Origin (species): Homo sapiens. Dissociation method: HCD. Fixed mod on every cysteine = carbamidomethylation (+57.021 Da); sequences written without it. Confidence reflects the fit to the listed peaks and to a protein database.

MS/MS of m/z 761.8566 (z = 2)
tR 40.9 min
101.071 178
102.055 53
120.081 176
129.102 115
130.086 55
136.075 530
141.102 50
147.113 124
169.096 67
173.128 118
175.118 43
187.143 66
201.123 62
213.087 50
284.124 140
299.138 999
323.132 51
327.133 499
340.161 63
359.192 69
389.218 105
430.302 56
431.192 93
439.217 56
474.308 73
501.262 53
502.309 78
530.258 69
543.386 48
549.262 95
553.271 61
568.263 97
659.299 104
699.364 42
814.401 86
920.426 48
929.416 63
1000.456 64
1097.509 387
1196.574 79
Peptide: YYVPADFVEYEK (confident)
Modified residues: none
Theoretical neutral mass: 1521.7028 Da
Precursor mass error: -2.7 ppm
Explained intensity: 76%
Bond coverage: 8 of 11
Protein match: Phosphorylase b kinase regulatory subunit beta (PHKB, Q93100)
Organism: Homo sapiens
Stretches of unproven order: F7-V8, Y10-E11
Assignments: 102.055 [immonium E]; 120.081 [immonium F]; 129.102 [y1-H2O]; 130.086 [y1-NH3]; 136.075 [immonium Y]; 141.102 [internal-PA-CO]; 147.113 [y1]; 169.096 [internal-PA]; 284.124 [internal-PAD]; 299.138 [a2]; 327.133 [b2]; 431.192 [internal-PADF]; 439.217 [y3]; 530.258 [internal-PADFV]; 549.262 [y9²⁺]; 568.263 [y4]; 659.299 [internal-PADFVE]; 814.401 [y6]; 929.416 [y7]; 1000.456 [y8]; 1097.509 [y9]; 1196.574 [y10]